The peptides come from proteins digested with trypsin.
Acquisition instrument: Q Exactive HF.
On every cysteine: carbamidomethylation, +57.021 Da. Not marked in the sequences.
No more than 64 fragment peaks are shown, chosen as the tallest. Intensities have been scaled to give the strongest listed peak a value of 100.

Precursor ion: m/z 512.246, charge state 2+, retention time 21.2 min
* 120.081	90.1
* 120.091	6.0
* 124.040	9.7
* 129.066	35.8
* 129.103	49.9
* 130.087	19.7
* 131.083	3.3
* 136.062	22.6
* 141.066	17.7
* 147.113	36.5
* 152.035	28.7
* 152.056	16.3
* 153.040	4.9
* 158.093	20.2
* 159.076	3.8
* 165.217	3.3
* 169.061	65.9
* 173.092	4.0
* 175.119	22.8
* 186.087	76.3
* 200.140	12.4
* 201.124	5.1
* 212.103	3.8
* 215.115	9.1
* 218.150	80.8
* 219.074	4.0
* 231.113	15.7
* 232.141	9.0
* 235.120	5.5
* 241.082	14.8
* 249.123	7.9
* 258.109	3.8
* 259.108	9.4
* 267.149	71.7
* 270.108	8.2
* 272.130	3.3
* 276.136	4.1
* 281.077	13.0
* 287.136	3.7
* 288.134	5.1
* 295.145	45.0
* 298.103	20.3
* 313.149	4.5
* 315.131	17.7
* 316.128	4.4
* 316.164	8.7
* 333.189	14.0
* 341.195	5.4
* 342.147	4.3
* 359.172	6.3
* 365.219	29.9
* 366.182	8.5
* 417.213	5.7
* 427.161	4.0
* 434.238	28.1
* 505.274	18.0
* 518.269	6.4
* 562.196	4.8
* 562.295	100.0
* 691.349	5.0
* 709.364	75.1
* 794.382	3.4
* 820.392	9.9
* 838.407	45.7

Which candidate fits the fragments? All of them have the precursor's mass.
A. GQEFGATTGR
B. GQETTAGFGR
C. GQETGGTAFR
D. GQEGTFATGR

The peptide is GQEFGATTGR (A). Matching b and y ions: 10 for A, 6 for B, 5 for C and 7 for D.

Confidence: 99%
Fragment matches: 120.081 is immonium F | 129.066 is internal GA | 131.083 is internal TG-CO | 141.066 is internal TG-H2O | 158.093 is a2 | 159.076 is internal TG | 169.061 is b2-NH3 | 173.092 is internal AT | 175.119 is y1 | 186.087 is b2 | 215.115 is y2-NH3 | 232.141 is y2 | 258.109 is internal QE | 276.136 is internal FGA | 287.136 is a3 | 298.103 is b3-NH3 | 315.131 is b3 | 316.164 is y3-NH3 | 333.189 is y3 | 417.213 is y4-NH3 | 434.238 is y4 | 505.274 is y5 | 562.295 is y6 | 691.349 is y7-H2O | 709.364 is y7 | 820.392 is y8-H2O | 838.407 is y8